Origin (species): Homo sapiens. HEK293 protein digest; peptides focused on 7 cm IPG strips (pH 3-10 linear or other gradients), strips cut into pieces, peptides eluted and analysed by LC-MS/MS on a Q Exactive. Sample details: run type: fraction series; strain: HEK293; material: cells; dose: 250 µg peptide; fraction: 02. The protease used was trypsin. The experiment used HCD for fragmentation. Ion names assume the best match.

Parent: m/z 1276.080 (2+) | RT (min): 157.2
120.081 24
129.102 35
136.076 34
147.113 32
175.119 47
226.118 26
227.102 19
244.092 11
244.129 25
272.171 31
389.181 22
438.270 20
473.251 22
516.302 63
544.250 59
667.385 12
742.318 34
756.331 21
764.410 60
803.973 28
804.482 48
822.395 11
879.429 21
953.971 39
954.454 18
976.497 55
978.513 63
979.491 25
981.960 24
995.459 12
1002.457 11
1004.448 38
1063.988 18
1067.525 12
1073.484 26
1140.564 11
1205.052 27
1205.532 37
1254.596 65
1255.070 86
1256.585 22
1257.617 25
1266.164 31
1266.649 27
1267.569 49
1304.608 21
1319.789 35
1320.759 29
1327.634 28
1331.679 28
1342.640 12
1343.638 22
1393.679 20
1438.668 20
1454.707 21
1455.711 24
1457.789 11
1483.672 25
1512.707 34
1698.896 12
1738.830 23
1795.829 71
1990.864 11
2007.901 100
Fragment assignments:
2007.901 → y18
1795.829 → y16
978.513 → y8
516.302 → y4
764.410 → y6
544.250 → b4
1267.569 → parent-NH3^2
175.119 → y1
1004.448 → y18^2
1512.707 → y13
136.076 → imm. Y
1327.634 → y11
1205.052 → y21^2
226.118 → b2-H2O
244.129 → b2
120.081 → imm. F
1455.711 → y12
1738.830 → y15
1256.585 → y10
389.181 → b3-H2O
879.429 → y7
756.331 → b6
1438.668 → y12-NH3
227.102 → int. PE
1063.988 → y19-H2O^2
995.459 → y18-H2O^2
1990.864 → y18-NH3
Best match: [+43.0058]-VTYHPDGPEGQAYDVDFTPPFR (secure, 99%)
Monoisotopic mass: 2550.1452 Da | Precursor neutral mass: 2550.145 Da